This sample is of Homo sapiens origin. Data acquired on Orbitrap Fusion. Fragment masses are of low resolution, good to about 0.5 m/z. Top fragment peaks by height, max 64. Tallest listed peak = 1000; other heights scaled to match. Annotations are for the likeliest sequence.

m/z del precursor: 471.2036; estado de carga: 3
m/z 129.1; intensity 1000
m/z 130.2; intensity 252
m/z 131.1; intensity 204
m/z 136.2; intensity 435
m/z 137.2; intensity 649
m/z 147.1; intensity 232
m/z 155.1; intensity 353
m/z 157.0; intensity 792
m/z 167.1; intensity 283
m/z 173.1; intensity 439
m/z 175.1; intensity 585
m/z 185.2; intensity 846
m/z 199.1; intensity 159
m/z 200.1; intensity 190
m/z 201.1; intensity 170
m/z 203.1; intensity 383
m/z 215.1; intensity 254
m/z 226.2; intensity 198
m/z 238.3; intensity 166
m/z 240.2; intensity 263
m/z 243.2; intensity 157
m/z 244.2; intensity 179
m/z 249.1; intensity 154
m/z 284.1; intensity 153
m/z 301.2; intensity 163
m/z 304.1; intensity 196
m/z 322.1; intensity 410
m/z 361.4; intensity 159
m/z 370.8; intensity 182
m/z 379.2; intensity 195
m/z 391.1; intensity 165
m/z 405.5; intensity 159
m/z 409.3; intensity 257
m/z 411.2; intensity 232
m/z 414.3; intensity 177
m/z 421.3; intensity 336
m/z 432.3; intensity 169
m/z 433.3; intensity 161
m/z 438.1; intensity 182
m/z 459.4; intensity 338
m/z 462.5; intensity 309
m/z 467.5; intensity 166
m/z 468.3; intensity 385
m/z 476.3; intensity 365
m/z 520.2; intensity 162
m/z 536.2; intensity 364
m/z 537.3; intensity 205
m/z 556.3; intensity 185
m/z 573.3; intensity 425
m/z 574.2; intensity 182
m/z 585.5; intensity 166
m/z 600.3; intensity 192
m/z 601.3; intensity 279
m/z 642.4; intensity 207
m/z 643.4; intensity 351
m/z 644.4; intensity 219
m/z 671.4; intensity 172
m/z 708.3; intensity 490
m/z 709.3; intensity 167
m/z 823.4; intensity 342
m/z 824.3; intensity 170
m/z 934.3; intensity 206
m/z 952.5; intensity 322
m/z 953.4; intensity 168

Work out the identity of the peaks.
185.2: y1 +R(+10.01)
322.1: y2 +H
421.3: y3 +V
536.2: y4 +D
708.3: y6 +GD
823.4: y7 +D
952.5: y8 +E
203.1: b2 +SD
175.1: a2
709.3: y6 iso1
824.3: y7 iso1
953.4: y8 iso1

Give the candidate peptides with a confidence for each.
SDGSLEDGDDVHR(+10.01) 0.99

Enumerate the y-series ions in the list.
y1, y2, y3, y4, y6, y7 and y8.

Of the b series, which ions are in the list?
b2.

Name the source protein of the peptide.
Serine incorporator 1 (SERINC1, Q9NRX5), residues 361 to 373.

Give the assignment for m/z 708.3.
The ion y6 accounts for m/z 708.3: the last 6 residues (GDDVHR), charge 1+.